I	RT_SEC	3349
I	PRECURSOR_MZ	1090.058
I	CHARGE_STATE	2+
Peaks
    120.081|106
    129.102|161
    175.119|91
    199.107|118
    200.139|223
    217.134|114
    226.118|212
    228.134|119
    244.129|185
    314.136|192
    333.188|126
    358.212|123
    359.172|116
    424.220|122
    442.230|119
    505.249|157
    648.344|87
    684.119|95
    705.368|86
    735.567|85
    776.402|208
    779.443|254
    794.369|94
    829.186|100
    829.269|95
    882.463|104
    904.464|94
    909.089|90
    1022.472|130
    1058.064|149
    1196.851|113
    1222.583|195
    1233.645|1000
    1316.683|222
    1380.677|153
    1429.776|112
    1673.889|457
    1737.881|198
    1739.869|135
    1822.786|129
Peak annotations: y1 175.12, y3 333.19, y7 779.44, y11 1233.65, y12 1380.68, y15 1737.88, b2 199.11, b3 314.14, b4 442.23, y12-CH4SO 1316.68, y15-CH4SO 1673.89, b4-H2O 424.22, prec-CH4SO++ 1058.06, int PFL 358.21, int PFLM[Oxidation] 505.25, imm(F) 120.08
Sequence: [Delta:H(2)C(2)]-ATDKPFLM[Oxidation]PIEDVFSITGR, probability 35%
Measured neutral mass: 2178.101 Da

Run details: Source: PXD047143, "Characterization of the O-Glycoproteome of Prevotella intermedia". The sample originates from Prevotella intermedia ATCC 25611 = DSM 20706. Experimental condition: strain: ATCC 25611. The digestion used trypsin. Spectrometer: Orbitrap Fusion Lumos.